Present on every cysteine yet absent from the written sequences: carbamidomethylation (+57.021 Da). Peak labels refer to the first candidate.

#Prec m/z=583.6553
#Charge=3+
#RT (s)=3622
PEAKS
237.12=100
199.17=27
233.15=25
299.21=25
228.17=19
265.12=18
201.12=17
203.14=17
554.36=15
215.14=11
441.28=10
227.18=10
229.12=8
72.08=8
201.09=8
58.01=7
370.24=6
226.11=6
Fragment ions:
| m/z | ion |
|---|---|
| 72.08 | imm. V |
| 203.14 | y2 |
| 228.17 | b2 |
| 299.21 | b3 |
| 370.24 | b4 |
| 441.28 | b5 |
| 554.36 | b6 |
Possible peptides:
1. KVAAALVEAVNHIDDIA (confidence 0.90)
Mods: none
Elemental formula: C77H129N21O25
Theoretical neutral mass: 1747.9468 Da
Error: -1.6 ppm
Matched intensity: 30%
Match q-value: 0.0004
Termini: one end was not made by the enzyme

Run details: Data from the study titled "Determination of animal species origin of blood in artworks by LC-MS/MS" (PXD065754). Sample details: extract: tryptic peptide digest. Enzymatic digestion was performed using trypsin. Which instrument? timsTOF HT.